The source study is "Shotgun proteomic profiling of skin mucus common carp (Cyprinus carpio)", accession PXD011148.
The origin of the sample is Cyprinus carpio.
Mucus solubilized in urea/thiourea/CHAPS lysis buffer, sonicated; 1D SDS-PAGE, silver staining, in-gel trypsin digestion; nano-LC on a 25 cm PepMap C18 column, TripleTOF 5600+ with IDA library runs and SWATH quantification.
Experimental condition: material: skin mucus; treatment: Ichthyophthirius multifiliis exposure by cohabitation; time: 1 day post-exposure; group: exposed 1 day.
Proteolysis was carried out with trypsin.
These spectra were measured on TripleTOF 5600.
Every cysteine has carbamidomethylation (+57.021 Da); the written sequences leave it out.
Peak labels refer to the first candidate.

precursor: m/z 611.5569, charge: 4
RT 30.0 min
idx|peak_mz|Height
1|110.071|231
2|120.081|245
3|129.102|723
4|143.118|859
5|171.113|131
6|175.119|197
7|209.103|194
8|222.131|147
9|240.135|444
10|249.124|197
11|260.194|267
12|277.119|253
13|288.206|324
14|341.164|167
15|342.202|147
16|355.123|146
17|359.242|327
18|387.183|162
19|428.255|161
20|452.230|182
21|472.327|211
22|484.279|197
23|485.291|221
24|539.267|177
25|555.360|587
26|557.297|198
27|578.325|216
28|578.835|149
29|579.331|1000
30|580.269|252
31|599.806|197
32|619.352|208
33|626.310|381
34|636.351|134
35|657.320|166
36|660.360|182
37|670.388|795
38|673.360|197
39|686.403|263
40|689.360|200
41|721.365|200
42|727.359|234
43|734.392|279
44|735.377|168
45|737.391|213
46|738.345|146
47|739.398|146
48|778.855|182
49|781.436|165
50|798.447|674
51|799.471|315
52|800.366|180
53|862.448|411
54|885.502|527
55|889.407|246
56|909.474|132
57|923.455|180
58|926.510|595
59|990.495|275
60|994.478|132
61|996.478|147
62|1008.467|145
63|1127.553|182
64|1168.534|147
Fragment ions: 175.119 (y1 +R), 288.206 (y2 +L), 359.242 (y3 +A), 472.327 (y4 +I), 619.352 (y5 +M[+15.9949]), 734.392 (y6 +D), 862.448 (y7 +Q), 990.495 (y8 +Q), 1127.553 (y9 +H), 599.806 (y10 2+ +A), 657.320 (y11 2+ +D), 721.365 (y12 2+ +K), 1008.467 (y17 2+), 171.113 (b2 +GL), 428.255 (b4 +EK), 557.297 (b5 +E), 889.407 (b8 +CTA), 727.359 (b13 2+), 555.360 (y5-CH4SO), 670.388 (y6-CH4SO), 798.447 (y7-CH4SO), 926.510 (y8-CH4SO), 800.366 (b7-H2O), 143.118 (a2), 452.230 (int KDAH), 110.071 (imm. H)
Plausible peptides:
  GLEKECTALKDAHQQDM[+15.9949]IALR: very strong
Modifications: oxidation on M17
Precursor error: -0.4 ppm
Explained intensity: 47%
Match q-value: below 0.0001
Neutral mass: 2442.198 Da
Residues the ladder does not order: G1-L2, E3-K4, C6-A8